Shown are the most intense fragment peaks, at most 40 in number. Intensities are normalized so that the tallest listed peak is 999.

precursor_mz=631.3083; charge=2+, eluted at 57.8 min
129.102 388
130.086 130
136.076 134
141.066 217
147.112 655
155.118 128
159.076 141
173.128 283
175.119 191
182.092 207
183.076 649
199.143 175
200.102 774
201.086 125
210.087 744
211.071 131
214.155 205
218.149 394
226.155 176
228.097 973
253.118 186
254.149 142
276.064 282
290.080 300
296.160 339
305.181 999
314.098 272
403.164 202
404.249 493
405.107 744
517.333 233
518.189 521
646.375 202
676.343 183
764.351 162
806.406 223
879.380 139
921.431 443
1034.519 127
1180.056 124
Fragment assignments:
  147.112 y1
  218.149 y2
  305.181 y3
  404.249 y4
  517.333 y5
  646.375 y6
  806.406 y7
  921.431 y8
  1034.519 y9
  141.066 b1
  228.097 b2
  129.102 y1-H2O
  130.086 y1-NH3
  210.087 b2-H2O
  211.071 b2-NH3
  200.102 a2
  159.076 int. SA
  276.064 int. DC(cam)
  290.080 int. C(cam)E
  403.164 int. C(cam)EI
  405.107 int. DC(cam)E
  518.189 int. LDC(cam)E
Ranking: {"(+26)-NSLDC(cam)EIVSAK": 0.85}
Theoretical neutral mass: 1260.6020 Da; Share of listed intensity explained: 71%; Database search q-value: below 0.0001; Organism: Homo sapiens

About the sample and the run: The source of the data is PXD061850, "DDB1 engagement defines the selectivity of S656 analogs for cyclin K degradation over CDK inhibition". Sample organism: Homo sapiens. The sample: strain: OCI-AML5; material: cells. enzyme=trypsin. Spectra from Q Exactive HF, fragmentation method HCD.